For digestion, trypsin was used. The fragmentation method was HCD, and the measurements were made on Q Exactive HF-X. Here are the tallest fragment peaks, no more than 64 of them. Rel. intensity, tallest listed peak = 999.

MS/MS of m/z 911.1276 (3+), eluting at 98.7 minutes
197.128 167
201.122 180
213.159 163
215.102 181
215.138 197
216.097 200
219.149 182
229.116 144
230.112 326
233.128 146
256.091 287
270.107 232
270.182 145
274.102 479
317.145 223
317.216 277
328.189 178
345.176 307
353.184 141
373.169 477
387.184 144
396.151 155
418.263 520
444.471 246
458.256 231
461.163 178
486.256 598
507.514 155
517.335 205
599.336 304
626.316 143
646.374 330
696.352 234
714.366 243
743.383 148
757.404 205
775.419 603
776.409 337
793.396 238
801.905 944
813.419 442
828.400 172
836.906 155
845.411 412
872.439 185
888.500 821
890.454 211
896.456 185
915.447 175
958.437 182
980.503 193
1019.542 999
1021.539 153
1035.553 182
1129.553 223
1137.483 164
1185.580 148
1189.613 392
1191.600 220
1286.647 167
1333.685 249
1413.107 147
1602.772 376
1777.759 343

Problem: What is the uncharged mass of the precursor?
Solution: M = (m/z − 1.00728) × 3 = 2730.361 Da.

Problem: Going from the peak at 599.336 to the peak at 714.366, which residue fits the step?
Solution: The peaks are 115.030 apart, matching aspartate (D) with residue mass 115.027.

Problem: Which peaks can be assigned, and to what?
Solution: 201.122 -> y4-17^2, 213.159 -> internal VL, 215.102 -> internal DV, 216.097 -> internal QS, 229.116 -> internal LD, 230.112 -> internal TQ, 256.091 -> b3-18, 270.107 -> internal PGD, 274.102 -> b3, 317.145 -> internal TQS, 317.216 -> y3, 345.176 -> a4, 373.169 -> b4, 387.184 -> internal EVTG, 418.263 -> y4, 458.256 -> a5, 486.256 -> b5, 517.335 -> y5, 599.336 -> b6, 646.374 -> y6, 696.352 -> b7-18, 714.366 -> b7, 757.404 -> y7-18, 775.419 -> y7, 793.396 -> y16-17^2, 801.905 -> y16^2, 813.419 -> b8, 836.906 -> y17-17^2, 845.411 -> y17^2, 888.500 -> y8, 896.456 -> b9-18, 1019.542 -> y9, 1129.553 -> b11, 1333.685 -> y13

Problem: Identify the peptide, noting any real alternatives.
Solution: ASDVLLDVTQSPGDGSGLMLEEVTGLK
Probability: 99%

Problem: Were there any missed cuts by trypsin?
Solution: Missed cleavages: none.

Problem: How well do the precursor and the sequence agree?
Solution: Referenced to the computed m/z of 911.1284, the error is -0.9 ppm.